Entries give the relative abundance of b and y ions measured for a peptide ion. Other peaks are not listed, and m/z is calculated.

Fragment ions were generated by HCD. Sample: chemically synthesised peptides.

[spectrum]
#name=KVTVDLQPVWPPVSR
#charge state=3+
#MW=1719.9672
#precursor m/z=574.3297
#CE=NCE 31
# m/z|Int.|annotation
175.119|8|y1
229.640|3|y4++
262.151|1|y2
278.166|28|y5++
328.703|3|b6++
329.218|1|b3
371.206|4|y6++
392.732|8|b7++
428.287|3|b4
441.258|8|b8++
458.272|26|y4
469.266|8|y8++
533.296|1|y9++
543.314|20|b5
555.325|100|y5
583.832|3|b10++
632.358|1|b11++
656.398|14|b6
680.885|2|b12++
741.404|72|y6
784.456|53|b7
840.473|5|y7
937.525|24|y8
980.578|15|b9
1166.657|2|b10

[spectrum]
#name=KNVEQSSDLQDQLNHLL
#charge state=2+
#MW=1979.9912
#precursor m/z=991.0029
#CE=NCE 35
# m/z|Int.|annotation
132.102|7|y1
243.145|48|b2
245.186|17|y2
342.214|71|b3
382.245|100|y3
471.256|36|b4
496.288|59|y4
565.278|19|b10++
609.372|16|y5
622.791|10|b11++
686.347|24|b6
737.430|21|y6
773.379|9|b7
800.384|10|b14++
852.457|28|y7
868.914|40|b15++
888.406|50|b8
925.456|19|b16++
980.516|16|y8
1001.490|34|b9
1093.600|21|y9
1129.548|21|b10
1208.627|16|y10
1244.575|29|b11
1295.659|12|y11
1372.634|9|b12
1382.691|22|y12

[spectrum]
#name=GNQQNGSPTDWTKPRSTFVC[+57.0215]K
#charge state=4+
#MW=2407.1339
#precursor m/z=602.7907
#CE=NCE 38
# m/z|Int.|annotation
147.113|47|y1
172.072|53|b2
300.130|22|b3
307.143|100|y2
406.212|16|y3
497.761|36|y8++
508.926|5|y12+++
542.608|5|y13+++
553.280|10|y4
561.808|19|y9++
574.959|52|y14+++
612.332|39|y10++
705.372|53|y11++
741.360|9|y6
762.885|54|y12++
813.409|45|y13++
861.935|60|y14++
905.451|6|y15++
994.514|57|y8
1122.609|17|y9
1223.656|17|y10
1409.736|7|y11

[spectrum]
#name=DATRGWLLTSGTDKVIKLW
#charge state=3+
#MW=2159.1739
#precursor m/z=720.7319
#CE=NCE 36
# m/z|Int.|annotation
187.071|6|b2
205.097|62|y1
318.181|28|y2
344.164|9|b6++
393.765|3|y6++
400.706|14|b7++
444.220|8|b4
446.276|14|y3
451.279|2|y7++
457.248|3|b8++
507.772|6|b9++
530.313|2|y9++
559.360|7|y4
624.353|3|y11++
658.429|3|y5
687.321|46|b6
751.884|3|b14++
786.524|4|y6
800.405|100|b7
801.418|70|b15++
830.477|2|y14++
857.960|13|b16++
913.489|53|b8
922.007|6|b17++
978.549|7|b18++
987.562|3|y17++
1014.537|13|b9
1059.620|3|y9
1101.569|6|b10
1146.652|4|y10
1158.590|7|b11
1259.638|6|b12
1374.665|8|b13

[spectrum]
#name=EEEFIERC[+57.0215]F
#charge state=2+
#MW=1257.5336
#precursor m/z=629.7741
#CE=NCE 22
# m/z|Int.|annotation
166.086|7|y1
259.092|19|b2
326.117|13|y2
362.676|2|y5++
388.135|15|b3
436.210|8|y6++
482.218|32|y3
500.731|5|y7++
535.203|9|b4
547.235|5|b8++
565.253|2|y8++
611.261|100|y4
648.288|6|b5
724.345|63|y5
777.330|2|b6
871.413|38|y6
933.431|6|b7
1000.456|29|y7
1093.462|2|b8

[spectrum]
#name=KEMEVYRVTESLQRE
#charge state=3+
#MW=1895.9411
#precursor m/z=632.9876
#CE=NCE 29
# m/z|Int.|annotation
148.060|3|y1
258.145|2|b2
559.302|2|y9++
632.336|4|y5
633.313|100|b10++
640.833|4|y10++
690.367|8|y11++
754.889|12|y12++
761.379|2|y6
820.409|46|y13++
862.427|2|y7
884.930|45|y14++
961.495|1|y8

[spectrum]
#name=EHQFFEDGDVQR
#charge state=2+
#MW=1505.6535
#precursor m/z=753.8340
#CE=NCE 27
# m/z|Int.|annotation
175.119|8|y1
267.109|100|b2
303.178|5|y2
395.167|60|b3
402.246|24|y3
517.273|2|y4
542.236|16|b4
574.294|37|y5
620.783|4|y10++
689.321|66|y6
818.364|45|y7
933.374|5|b7
965.432|69|y8
1105.422|5|b9
1112.501|91|y9
1204.491|3|b10
1240.559|74|y10
1332.549|2|b11

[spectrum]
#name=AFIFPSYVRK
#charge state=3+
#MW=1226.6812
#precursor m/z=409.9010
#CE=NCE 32
# m/z|Int.|annotation
147.113|1|y1
219.113|18|b2
303.214|3|y2
326.692|4|y5++
332.197|3|b3
375.219|92|y6++
402.282|9|y3
448.753|17|y7++
565.346|23|y4
652.378|60|y5
749.430|100|y6
896.499|13|y7

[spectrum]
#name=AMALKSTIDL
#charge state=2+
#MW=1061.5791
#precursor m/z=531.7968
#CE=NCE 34
# m/z|Int.|annotation
132.102|81|y1
203.085|100|b2
247.129|99|y2
274.122|76|b3
360.213|5|y3
387.206|22|b4
548.293|3|y5
602.333|13|b6
676.388|37|y6
703.381|15|b7
789.472|20|y7
816.465|7|b8
860.509|56|y8
931.492|15|b9
991.549|1|y9

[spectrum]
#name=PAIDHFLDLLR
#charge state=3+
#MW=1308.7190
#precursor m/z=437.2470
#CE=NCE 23
# m/z|Int.|annotation
169.097|35|b2
175.119|8|y1
267.637|64|b5++
282.181|3|b3
288.203|4|y2
315.203|1|y5++
341.171|44|b6++
388.737|13|y6++
397.208|14|b4
397.713|15|b7++
401.287|18|y3
455.227|15|b8++
457.266|25|y7++
511.769|3|b9++
514.780|52|y8++
516.314|55|y4
534.267|40|b5
571.322|91|y9++
606.840|100|y10++
629.398|55|y5
681.336|6|b6
776.466|35|y6
1022.531|1|b9
1028.552|5|y8